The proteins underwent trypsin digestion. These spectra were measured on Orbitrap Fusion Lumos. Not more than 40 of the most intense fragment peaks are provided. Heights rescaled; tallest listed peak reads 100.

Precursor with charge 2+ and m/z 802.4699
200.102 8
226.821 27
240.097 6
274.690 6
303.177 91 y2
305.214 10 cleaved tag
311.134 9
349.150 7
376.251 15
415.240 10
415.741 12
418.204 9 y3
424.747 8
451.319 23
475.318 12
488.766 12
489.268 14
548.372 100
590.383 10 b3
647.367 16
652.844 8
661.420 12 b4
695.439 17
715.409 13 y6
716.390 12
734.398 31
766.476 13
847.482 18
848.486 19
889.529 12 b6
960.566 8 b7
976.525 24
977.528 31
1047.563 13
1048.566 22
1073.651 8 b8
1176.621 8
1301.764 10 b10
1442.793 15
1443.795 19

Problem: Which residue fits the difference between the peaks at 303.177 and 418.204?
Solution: The two peaks differ by 115.027; this matches asparagine (N) with deamidation, residue mass 115.027.

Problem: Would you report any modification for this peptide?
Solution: Yes, it bears a TMTpro tag on the N-terminus and deamidation on N10.

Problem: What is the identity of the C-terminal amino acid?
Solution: Arginine, written R.

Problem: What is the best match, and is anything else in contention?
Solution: [TMTpro]-TALAIDAIIN[Deamidated]QR
Match confidence: 0.98

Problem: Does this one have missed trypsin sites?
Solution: The peptide contains none.

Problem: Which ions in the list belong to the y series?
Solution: y2, y3 and y6.